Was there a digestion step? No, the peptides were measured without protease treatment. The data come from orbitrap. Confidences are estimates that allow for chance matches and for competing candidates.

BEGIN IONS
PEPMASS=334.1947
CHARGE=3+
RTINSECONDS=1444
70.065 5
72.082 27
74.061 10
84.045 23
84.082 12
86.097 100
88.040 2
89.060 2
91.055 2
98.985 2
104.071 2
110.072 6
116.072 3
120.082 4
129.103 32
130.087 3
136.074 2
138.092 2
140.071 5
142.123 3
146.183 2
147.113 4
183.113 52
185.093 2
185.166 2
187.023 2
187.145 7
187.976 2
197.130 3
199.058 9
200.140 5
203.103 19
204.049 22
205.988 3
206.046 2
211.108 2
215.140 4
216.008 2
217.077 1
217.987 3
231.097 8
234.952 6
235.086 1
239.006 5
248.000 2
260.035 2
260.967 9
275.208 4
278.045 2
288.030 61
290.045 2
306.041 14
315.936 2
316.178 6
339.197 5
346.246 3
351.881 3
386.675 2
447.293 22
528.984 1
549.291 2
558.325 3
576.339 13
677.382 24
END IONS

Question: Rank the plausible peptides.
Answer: [Gln->pyro-Glu]-QVITETAKK
Certainty: 99%
Other contenders: none close

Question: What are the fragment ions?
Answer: y1 147.113 | y1²⁺ 74.061 | y2 275.208 | y3 346.246 | y4 447.293 | y5 576.339 | y6 677.382 | y6²⁺ 339.197 | b2 211.108 | y1-H2O 129.103 | y1-NH3 130.087 | y5-H2O 558.325 | a1 84.045 | a2 183.113 | IT-CO internal 187.145 | IT-H2O internal 197.130 | AK internal 200.140 | TE-CO internal 203.103 | IT internal 215.140 | TE internal 231.097 | imm(V) 72.082 | imm(K-NH3) 84.082 | imm(L/I) 86.097